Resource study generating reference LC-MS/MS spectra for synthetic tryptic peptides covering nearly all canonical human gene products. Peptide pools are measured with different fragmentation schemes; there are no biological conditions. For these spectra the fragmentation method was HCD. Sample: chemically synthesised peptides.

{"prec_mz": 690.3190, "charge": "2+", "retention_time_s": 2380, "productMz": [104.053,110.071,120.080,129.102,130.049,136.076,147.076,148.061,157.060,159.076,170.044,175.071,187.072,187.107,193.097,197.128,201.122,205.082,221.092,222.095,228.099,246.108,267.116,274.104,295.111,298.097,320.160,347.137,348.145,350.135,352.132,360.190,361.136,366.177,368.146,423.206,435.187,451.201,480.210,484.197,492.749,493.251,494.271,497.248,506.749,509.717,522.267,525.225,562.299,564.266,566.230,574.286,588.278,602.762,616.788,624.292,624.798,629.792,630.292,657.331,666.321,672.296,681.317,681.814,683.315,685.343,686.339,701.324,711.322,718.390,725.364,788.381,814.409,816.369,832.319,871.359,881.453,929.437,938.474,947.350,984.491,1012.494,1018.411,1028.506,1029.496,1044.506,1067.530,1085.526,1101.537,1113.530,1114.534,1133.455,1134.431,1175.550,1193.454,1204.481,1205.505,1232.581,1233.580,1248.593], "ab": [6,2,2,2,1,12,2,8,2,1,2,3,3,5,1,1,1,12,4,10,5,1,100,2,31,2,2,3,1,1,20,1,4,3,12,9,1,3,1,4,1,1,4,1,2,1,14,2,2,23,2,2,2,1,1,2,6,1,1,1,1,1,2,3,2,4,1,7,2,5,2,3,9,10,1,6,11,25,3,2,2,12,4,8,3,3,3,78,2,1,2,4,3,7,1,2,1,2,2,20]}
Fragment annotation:
- y(1), 148.061
- y(2), 205.082
- y(3), 368.146
- y(5), 564.266
- y(6), 701.324
- y(7), 814.409
- y(8), 929.437
- y(9), 1028.506
- y(10), 1085.526
- y(11), 1248.593
- y(11)^2, 624.798
- b(2), 295.111
- b(3), 352.132
- b(4), 451.201
- b(5), 566.230
- b(7), 816.369
- b(9), 1012.494
- b(9)^2, 506.749
- b(10), 1175.550
- b(10)^2, 588.278
- b(11), 1232.581
- b(11)^2, 616.788
- y(1)-H2O, 130.049
- y(2)-H2O, 187.072
- y(3)-H2O, 350.135
- y(6)-H2O, 683.315
- a(2), 267.116
- a(4), 423.206
- a(7), 788.381
- a(9), 984.491
- p-H2O^2, 681.317
- internal-YG-CO, 193.097
- internal-PV, 197.128
- internal-YG, 221.092
- internal-YGV, 320.160
- internal-PVY, 360.190
- internal-DLH, 366.177
- internal-YGVD, 435.187
- internal-HPVY, 497.248
- immonium M, 104.053
- immonium H, 110.071
- immonium Y, 136.076
- p-H2O^2 iso1, 681.814
- b(11) iso1, 1233.580
Proposed sequence: MYGVDLHPVYGE - 99%
PTMs: none | Elemental formula: C63H90N14O19S | Cleavages seen: 10 of 11 | Observed mass: 1378.623 Da | Order not shown by the fragments: P8-V9